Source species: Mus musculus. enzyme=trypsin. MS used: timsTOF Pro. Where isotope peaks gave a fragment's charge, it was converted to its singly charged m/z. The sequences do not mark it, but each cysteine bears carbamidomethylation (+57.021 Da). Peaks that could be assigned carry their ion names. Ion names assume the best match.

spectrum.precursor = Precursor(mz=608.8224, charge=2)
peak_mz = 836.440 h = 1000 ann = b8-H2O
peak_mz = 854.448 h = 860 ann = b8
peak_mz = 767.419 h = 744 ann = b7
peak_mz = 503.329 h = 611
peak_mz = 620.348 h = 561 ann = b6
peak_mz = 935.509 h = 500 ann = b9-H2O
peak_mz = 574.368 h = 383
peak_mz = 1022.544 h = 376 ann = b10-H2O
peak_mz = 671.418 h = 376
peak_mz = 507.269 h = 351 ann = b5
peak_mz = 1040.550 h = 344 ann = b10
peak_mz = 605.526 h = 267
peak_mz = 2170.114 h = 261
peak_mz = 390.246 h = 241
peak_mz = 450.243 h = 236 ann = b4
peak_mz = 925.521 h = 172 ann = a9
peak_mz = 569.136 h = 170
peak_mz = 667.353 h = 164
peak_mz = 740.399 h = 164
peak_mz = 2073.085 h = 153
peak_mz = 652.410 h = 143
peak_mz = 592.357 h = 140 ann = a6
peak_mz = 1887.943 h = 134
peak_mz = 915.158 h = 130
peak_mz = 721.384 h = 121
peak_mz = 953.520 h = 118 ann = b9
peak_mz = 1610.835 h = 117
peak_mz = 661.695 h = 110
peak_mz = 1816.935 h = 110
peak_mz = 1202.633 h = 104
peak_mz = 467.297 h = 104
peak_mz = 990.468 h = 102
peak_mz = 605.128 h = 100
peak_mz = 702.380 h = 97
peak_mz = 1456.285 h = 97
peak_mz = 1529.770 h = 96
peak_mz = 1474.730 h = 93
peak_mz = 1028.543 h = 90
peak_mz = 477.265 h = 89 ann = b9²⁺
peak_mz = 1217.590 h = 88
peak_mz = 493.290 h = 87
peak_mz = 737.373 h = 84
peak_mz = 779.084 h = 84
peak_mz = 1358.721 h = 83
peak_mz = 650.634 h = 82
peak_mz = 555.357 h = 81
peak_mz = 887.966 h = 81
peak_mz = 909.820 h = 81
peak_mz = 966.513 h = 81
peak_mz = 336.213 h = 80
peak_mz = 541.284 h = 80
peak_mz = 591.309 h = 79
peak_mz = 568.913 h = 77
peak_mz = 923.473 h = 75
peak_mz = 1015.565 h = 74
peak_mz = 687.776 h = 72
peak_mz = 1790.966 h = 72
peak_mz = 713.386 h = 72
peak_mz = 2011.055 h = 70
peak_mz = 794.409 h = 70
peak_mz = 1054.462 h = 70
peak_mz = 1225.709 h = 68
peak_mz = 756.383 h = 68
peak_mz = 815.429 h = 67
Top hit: VNVHGIFSVSSA (high, 99%)
Modifications: none
Molecular formula: C54H85N15O17
Precursor mass error: +4.5 ppm
Protein match: Heat shock 70 kDa protein 4 (Hspa4, Q61316)
Precursor neutral mass: 1215.630 Da
Peptide ends: one end was not made by the enzyme
Residues whose order the peaks leave open: V1-H4, S11-A12